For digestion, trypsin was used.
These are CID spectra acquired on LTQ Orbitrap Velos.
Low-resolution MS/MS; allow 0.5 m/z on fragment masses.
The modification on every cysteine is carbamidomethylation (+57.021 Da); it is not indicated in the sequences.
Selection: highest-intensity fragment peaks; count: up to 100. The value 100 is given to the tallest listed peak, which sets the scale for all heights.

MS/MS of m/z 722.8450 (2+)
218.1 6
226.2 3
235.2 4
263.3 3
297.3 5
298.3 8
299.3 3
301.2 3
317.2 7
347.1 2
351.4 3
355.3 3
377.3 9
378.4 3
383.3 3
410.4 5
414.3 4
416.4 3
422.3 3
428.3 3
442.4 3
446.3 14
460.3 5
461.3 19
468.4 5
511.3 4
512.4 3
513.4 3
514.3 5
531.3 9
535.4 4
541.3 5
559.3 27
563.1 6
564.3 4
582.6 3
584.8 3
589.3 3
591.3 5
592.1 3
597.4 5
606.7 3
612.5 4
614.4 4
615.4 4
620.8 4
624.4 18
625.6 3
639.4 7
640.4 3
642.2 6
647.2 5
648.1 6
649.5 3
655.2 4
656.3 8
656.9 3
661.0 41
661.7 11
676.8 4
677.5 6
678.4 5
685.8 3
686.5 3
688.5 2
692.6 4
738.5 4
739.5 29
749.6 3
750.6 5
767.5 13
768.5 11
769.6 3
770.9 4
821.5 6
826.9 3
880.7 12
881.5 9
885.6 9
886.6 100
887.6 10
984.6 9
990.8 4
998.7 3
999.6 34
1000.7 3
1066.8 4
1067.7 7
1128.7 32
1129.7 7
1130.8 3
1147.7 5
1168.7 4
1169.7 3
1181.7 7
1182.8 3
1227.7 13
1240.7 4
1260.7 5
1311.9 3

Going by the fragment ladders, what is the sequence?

Precursor at m/z 722.8450 and 2+, hence neutral mass 1443.675 Da.

For the y series, read from the C-terminus and start from water plus a proton (19.018):
y ion 298.3: +279.3 = a gap, not read here
y ion 461.3: +163.0 = Y
y ion 624.4: +163.1 = Y
y ion 739.5: +115.1 = D
y ion 886.6: +147.1 = F
y ion 999.6: +113.0 = L/I
y ion 1128.7: +129.1 = E
y ion 1227.7: +99.0 = V
Remaining mass between the last y ion and MH+: 217.0 = tentatively C(+57.02) + G, order unknown

The b ladder begins at 1.007 (a proton) and is read from the N-terminus:
b2 218.1: +217.1 = tentatively C(+57.02) + G, order unknown
b3 317.2: +99.1 = V
b4 446.3: +129.1 = E
b5 559.3: +113.0 = L/I
b7 821.5: +262.2 = tentatively D + F, or D + M(+15.99), or M + M, or V + Y, order unknown
b8 984.6: +163.1 = Y
b9 1147.7: +163.1 = Y
b10 1260.7: +113.0 = L/I
Between the last b ion and the whole peptide (MH+ - H2O): 166.0 = a gap, not read here

Reading, N- to C-terminus: <217.1>VELFDYYL<166.0> (unresolved stretches are given as masses). Read L as L or I.

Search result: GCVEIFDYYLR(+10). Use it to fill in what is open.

217.1: GC(cam), 217.052 by calculation
166.0: R(+10), 166.109 by calculation
The peptide's calculated mass is 1443.673 Da.

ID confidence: very strong
Fragment annotation: 218.1 [b2] | 298.3 [y2] | 317.2 [b3] | 428.3 [b4-H2O] | 446.3 [b4] | 461.3 [y3] | 531.3 [a5] | 541.3 [b5-H2O] | 559.3 [b5] | 624.4 [y4] | 688.5 [b6-H2O] | 739.5 [y5] | 821.5 [b7] | 886.6 [y6] | 887.6 [y6 isotope] | 984.6 [b8] | 999.6 [y7] | 1000.7 [y7 isotope] | 1128.7 [y8] | 1147.7 [b9] | 1227.7 [y9] | 1260.7 [b10]